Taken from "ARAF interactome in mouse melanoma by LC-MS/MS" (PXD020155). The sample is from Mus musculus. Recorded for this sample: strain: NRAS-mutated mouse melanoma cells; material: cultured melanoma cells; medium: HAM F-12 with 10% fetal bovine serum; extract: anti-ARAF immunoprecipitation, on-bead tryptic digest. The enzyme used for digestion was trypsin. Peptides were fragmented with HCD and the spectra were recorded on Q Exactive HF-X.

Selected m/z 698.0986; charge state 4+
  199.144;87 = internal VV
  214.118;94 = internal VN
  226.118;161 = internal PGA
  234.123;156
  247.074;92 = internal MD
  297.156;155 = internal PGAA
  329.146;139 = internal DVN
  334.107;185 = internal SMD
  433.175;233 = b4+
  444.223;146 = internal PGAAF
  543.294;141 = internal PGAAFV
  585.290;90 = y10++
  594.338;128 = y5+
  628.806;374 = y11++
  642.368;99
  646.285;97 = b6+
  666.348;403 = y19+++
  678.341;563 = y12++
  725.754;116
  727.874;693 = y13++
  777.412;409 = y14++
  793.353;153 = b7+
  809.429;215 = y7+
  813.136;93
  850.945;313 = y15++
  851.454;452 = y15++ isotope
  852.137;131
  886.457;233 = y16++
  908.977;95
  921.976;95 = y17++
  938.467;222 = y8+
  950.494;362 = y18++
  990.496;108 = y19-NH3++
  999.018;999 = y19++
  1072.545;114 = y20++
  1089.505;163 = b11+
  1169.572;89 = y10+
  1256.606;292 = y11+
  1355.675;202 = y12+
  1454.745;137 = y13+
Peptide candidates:
1. VSMDVNFPGAAFVVVSCKESQSGFRK [99%]
Modified residues: none
Calculated monoisotopic mass: 2788.3677 Da
Matched intensity: 92%
Cleavages seen: 15 of 25
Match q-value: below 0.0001